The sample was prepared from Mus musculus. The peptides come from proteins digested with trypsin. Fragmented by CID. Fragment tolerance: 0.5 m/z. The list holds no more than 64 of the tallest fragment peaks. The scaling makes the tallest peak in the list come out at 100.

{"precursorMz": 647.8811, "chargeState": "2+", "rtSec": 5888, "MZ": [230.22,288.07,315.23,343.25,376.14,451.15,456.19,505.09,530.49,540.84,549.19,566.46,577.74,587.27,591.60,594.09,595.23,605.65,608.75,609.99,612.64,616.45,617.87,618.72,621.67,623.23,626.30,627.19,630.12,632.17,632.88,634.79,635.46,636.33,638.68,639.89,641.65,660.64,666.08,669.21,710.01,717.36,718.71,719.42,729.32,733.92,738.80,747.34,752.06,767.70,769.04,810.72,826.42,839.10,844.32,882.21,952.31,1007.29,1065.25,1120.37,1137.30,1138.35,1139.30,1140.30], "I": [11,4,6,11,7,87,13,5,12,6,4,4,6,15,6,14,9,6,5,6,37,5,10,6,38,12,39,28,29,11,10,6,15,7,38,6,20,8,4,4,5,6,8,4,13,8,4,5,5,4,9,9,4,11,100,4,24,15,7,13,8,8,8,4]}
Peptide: (tmt)-LISSVDYLR [secure, 99%]
Modifications: a TMT 6/10/11-plex tag on the N-terminus
Elemental formula: C56[13C]4H100N13[15N]O17
Cleavages seen: 7 of 8
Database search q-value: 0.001
Species: Mus musculus
Order taken from the database: none
Annotation: 844.32 = b6, 451.15 = y3, 638.68 = precursor-H2O²⁺, 630.12 = b4, 952.31 = y8, 1007.29 = b7, 456.19 = b2, 729.32 = b5, 1120.37 = b8, 839.10 = y7, 343.25 = b1, 315.23 = a1, 826.42 = b6-H2O, 288.07 = y2, 549.19 = y4-NH3